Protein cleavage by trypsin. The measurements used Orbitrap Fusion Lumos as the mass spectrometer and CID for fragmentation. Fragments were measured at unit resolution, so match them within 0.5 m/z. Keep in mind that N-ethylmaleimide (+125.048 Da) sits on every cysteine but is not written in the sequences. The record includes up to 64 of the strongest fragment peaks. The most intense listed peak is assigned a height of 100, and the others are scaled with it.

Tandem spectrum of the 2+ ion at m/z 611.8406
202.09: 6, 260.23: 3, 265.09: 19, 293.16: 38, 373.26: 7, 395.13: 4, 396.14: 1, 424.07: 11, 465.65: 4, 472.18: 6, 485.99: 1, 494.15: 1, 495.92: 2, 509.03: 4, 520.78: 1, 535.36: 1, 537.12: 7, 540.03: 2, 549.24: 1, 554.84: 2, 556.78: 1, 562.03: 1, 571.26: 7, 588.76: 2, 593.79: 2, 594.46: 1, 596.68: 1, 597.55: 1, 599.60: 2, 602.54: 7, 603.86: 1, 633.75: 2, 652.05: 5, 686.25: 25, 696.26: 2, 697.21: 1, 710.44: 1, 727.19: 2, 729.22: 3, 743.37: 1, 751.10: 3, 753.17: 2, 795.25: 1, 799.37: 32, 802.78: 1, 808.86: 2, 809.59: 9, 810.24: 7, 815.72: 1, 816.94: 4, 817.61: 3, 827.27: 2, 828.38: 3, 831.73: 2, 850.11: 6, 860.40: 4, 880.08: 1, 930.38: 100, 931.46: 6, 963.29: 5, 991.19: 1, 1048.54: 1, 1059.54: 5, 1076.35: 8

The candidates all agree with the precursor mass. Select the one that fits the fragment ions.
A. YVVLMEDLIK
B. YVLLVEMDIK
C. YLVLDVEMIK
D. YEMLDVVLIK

D fits best. The b and y ion matches total 6 for A, 6 for B, 6 for C and 17 for D.

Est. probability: 99%
Interpreted peaks:
260.23	y2
265.09	a2
293.16	b2
373.26	y3
424.07	b3
465.65	y8 2+
472.18	y4
509.03	a4
537.12	b4
571.26	y5
652.05	b5
686.25	y6
751.10	b6
799.37	y7
850.11	b7
930.38	y8
931.46	y8 iso1
963.29	b8
1059.54	y9
1076.35	b9